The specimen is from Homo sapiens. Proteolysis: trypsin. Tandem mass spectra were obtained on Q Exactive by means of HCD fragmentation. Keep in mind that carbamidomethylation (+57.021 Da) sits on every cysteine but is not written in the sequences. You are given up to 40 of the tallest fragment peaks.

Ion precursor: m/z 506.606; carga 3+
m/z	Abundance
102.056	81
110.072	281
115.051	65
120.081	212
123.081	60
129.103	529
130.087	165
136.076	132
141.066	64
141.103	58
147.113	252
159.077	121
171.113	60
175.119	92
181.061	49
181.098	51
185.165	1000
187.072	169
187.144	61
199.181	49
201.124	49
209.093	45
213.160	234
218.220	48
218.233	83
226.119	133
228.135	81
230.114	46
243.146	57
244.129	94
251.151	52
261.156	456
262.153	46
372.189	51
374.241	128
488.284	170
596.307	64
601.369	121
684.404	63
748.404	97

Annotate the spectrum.
102.056 -> immonium E, 129.103 -> y1-H2O, 130.087 -> y1-NH3, 147.113 -> y1, 159.077 -> internal-GE-CO, 171.113 -> internal-LG, 185.165 -> a2, 187.072 -> internal-GE, 213.160 -> b2, 228.135 -> internal-LN, 243.146 -> y2-H2O, 244.129 -> y2-NH3, 261.156 -> y2, 372.189 -> internal-EK[+114.0429], 374.241 -> y3, 488.284 -> y4, 601.369 -> y5, 684.404 -> y6-CH4SO, 748.404 -> y6

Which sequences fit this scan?
VLGEEK[+114.0429]M[+15.9949]LNINK
Probability: 0.99
Lower-ranked matches: none found

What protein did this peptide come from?
Nucleolar transcription factor 1 (UBTF, P17480), residues 373 to 384.

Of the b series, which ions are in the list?
b2.

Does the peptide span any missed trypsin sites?
None were missed.

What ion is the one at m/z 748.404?
The peak at m/z 748.404 is assigned to y6, which represents the last 6 residues (MLNINK), charge 1+.